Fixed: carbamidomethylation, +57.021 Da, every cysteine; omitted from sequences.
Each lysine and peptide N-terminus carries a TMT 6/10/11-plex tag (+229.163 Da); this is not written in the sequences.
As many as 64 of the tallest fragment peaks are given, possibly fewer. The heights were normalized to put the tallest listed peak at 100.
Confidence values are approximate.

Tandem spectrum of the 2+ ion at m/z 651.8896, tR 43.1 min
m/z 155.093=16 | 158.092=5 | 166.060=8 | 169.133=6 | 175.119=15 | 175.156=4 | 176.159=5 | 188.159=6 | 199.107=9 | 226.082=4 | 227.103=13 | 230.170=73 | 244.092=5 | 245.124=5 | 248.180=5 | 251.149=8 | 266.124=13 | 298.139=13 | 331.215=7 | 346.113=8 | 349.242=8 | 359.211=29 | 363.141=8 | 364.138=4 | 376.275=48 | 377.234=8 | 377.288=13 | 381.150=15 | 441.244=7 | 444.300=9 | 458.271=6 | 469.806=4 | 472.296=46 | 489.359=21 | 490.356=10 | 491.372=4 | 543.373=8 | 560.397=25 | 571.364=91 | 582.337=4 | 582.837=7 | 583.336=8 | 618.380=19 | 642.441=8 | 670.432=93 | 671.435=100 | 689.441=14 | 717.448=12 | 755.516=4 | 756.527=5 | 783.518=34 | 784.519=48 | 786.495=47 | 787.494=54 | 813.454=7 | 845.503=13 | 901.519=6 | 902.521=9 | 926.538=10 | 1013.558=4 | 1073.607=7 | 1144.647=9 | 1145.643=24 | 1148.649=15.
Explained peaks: 175.119 = y1 +R, 458.271 = y4 +PVS, 813.454 = y7 +QVQ, 926.538 = y8 +L, 377.234 = b1 +F, 618.380 = b3 +LQ, 717.448 = b4 +V, 845.503 = b5 +Q, 158.092 = y1-NH3, 245.124 = y2-NH3, 441.244 = y4-NH3, 349.242 = a1, 230.170 = whole tag
Plausible peptides:
* FLQVQPVSR (prob. 0.90)
Mods: only the fixed ones
Formula: C57[13C]4H100N15[15N]O15
Backbone bonds with an ion: 6 of 8
Order not fixed by the main ion series: P6-S8

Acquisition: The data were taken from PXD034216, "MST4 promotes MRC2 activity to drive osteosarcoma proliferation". Species: Homo sapiens. Experimental condition: strain: SaOS-2; material: osteosarcoma cells; tmt mix: MST4 overexpression and empty vector control, three replicates each. The sample was digested using trypsin. Fragment spectra were generated by HCD and measured on Orbitrap Fusion.